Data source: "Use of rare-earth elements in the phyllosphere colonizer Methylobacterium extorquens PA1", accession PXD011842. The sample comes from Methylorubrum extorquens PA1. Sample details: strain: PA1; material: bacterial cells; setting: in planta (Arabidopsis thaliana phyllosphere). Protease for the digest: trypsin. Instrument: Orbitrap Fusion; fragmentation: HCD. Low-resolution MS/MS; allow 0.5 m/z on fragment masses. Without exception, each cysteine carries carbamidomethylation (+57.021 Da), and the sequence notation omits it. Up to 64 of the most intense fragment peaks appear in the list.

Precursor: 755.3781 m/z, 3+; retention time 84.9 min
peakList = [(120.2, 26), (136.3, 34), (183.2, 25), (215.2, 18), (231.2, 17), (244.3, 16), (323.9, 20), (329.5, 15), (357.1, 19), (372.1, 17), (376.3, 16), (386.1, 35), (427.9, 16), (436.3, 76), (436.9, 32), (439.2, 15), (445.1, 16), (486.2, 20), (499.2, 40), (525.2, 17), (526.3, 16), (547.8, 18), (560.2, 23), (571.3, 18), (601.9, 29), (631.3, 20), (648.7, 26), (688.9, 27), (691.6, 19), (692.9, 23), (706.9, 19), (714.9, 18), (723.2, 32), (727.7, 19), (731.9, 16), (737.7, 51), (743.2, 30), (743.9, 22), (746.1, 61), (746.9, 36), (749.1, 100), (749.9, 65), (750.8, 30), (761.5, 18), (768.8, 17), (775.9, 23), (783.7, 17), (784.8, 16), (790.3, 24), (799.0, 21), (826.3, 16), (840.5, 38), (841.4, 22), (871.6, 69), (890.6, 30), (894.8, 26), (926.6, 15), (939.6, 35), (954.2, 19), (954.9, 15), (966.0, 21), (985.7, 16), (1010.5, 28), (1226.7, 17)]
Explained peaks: 323.9: y6^2+, 871.6: y8, 985.7: y9, 761.5: b7, 890.6: b8, 746.1: b13^2+, 120.2: imm(F), 136.3: imm(Y)
ID: QYLGGELEIEFNPQGTLAER
ID confidence: very likely, 90%
Modified residues: none
Elemental formula: C100H154N26O34
Theoretical neutral mass: 2263.1121 Da
Matched intensity: 16%
Cleavages seen: 6 of 19
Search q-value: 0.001
Residues whose order the peaks leave open: Q1-L7, I9-F11, G15-R20